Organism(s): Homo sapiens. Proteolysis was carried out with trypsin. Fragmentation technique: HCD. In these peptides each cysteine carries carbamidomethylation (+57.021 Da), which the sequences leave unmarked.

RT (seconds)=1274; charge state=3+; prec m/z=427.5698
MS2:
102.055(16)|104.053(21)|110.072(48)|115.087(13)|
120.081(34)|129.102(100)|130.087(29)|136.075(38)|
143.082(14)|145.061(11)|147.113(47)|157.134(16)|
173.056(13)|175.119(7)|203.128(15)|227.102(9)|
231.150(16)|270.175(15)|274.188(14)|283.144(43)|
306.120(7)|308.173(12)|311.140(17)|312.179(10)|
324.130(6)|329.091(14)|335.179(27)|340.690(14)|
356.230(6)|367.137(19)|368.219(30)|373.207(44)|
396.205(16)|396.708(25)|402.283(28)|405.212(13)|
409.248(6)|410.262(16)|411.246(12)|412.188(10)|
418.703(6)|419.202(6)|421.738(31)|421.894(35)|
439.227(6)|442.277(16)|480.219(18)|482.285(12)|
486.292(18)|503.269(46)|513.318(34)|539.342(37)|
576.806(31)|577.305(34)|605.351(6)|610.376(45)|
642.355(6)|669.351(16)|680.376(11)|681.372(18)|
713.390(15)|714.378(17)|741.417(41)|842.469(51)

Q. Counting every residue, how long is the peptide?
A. 10 residues.

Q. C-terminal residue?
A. Lysine, symbol K.

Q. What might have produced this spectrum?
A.
* KFYTMAHVRK | 0.99

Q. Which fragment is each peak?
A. immonium M 104.053 | immonium H 110.072 | immonium F 120.081 | y1-H2O 129.102 | y1-NH3 130.087 | immonium Y 136.075 | y1 147.113 | y4²⁺ 270.175 | FY-CO internal 283.144 | AHV internal 308.173 | FY internal 311.140 | y3 402.283 | FYT internal 412.188 | y7²⁺ 421.738 | precursor-NH3³⁺ 421.894 | y8²⁺ 503.269 | y4 539.342 | y9²⁺ 576.806 | y9²⁺ isotope 577.305 | y5 610.376 | y6 741.417 | y7 842.469

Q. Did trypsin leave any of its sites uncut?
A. No cut occurred after K1 and R9, so the count is 2.